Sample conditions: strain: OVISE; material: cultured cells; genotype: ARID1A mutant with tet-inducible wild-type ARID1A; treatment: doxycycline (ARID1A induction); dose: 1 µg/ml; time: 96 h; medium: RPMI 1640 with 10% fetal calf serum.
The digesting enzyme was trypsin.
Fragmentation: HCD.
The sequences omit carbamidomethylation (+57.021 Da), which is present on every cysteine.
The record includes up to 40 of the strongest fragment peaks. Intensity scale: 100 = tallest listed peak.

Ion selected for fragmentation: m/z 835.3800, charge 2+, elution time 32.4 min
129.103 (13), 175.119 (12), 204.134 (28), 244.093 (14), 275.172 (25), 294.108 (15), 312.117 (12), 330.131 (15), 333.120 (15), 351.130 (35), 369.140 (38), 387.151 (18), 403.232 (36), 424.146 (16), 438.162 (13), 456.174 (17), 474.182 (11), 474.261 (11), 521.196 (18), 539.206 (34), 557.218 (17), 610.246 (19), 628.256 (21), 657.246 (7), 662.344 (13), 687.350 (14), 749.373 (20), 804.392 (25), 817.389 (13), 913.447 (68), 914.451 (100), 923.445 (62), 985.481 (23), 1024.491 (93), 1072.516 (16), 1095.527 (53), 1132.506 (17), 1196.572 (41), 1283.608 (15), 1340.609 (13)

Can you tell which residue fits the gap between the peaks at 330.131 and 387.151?
The gap equals 57.020 and corresponds to glycine (G), which has a residue mass of 57.021.

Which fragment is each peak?
- 204.134: y2 +GK
- 275.172: y3 +A
- 403.232: y5 +GA
- 474.261: y6 +A
- 662.344: y8 +ST
- 749.373: y9 +S
- 923.445: y11 +SS
- 1024.491: y12 +T
- 1095.527: y13 +A
- 1196.572: y14 +T
- 1283.608: y15 +S
- 1340.609: y16 +G
- 330.131: b3 +[Acetyl]-EGT
- 387.151: b4 +G
- 474.182: b5 +S
- 129.103: y1-H2O
- 312.117: b3-H2O
- 369.140: b4-H2O
- 456.174: b5-H2O
- 557.218: b6-H2O
- 628.256: b7-H2O

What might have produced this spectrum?
#1 [Acetyl]-EGTGSTATSSSSTAGAAGK [99%]

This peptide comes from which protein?
Eukaryotic translation initiation factor 3 subunit H (EIF3H, O15372), residues 6 to 24.